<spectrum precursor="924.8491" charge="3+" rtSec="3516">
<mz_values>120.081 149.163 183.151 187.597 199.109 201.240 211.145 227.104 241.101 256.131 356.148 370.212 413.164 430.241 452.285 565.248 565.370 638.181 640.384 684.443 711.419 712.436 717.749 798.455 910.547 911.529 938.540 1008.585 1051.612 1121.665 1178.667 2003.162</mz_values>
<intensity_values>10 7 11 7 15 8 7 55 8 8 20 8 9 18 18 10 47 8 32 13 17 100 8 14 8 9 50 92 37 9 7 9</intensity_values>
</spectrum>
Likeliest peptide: (tmtpro)-FLFPELPEEGSTIPLSAPLPTGR 99%
Error: +6.6 ppm
Cleavages seen: 12 of 22
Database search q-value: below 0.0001
Protein's organism: Mus musculus
Neutral mass: 2771.525 Da
Fragment assignments: 120.081: imm(F), 183.151: int LP-CO, 199.109: int PT, 211.145: int LP, 227.104: int PE, 256.131: int SAP, 356.148: int PEE, 430.241: y4, 452.285: b1, 565.370: b2, 640.384: y6, 684.443: a3, 711.419: y7, 712.436: b3, 798.455: y8, 911.529: y9, 938.540: b5, 1008.585: y10, 1051.612: b6, 1121.665: y11

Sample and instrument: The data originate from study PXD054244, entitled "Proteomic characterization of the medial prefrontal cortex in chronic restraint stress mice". Material from Mus musculus was analysed. Experimental condition: material: medial prefrontal cortex. The protease used was trypsin. Mass spectrometer: Orbitrap Fusion Lumos.